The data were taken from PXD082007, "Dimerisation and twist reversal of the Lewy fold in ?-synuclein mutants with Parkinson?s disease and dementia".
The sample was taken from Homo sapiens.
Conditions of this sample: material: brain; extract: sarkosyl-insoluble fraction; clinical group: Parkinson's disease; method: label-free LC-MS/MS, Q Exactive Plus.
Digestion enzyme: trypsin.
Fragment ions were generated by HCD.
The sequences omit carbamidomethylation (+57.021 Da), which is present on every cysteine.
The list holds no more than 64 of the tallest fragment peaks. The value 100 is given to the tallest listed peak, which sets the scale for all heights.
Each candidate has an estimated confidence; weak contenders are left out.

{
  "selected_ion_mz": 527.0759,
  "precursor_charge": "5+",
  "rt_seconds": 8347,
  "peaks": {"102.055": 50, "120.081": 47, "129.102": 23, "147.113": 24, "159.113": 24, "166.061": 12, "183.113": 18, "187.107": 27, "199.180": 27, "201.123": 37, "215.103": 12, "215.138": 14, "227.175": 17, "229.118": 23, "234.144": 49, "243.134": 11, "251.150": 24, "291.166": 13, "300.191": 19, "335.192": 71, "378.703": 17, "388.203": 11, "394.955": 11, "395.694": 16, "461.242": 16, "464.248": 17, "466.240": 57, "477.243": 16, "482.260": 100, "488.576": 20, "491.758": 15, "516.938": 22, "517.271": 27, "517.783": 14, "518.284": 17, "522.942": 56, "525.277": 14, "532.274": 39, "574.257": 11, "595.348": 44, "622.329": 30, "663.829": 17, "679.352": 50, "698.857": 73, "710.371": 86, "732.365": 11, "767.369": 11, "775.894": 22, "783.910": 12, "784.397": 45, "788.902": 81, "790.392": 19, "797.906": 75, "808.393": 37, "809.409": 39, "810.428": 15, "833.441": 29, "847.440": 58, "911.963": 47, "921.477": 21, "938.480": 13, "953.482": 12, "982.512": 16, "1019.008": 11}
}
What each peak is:
y1 147.113
y2 234.144
y3 335.192
y4 482.260
y5 595.348
y6 710.371
y8 938.480
b2 251.150
b8 982.512
b8++ 491.758
b12++ 698.857
b12+++ 466.240
b14++ 797.906
b14+++ 532.274
b15++ 847.440
b16++ 911.963
b18++ 1019.008
y1-H2O 129.102
y4-H2O 464.248
b14-H2O++ 788.902
internal TV-H2O 183.113
internal VD-CO 187.107
internal TV 201.123
internal VD 215.103
internal EI-CO 215.138
internal VE 229.118
internal EI 243.134
imm E 102.055
imm F 120.081
Likeliest peptide: IHAREIFDSRGNPTVEVDLFTSK
Conf.: 0.99
Modified residues: none | Mass error: -0.8 ppm | Share of listed intensity explained: 61% | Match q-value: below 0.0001 | Neutral mass: 2630.343 Da
Probably co-isolated: NSDRTPLVSVLLEGPPHSGK [z=4] - y3 291.166, y5 525.277, b5 574.257, y6 622.329, y7 679.352, b7 784.397, y8 808.393, y9 921.477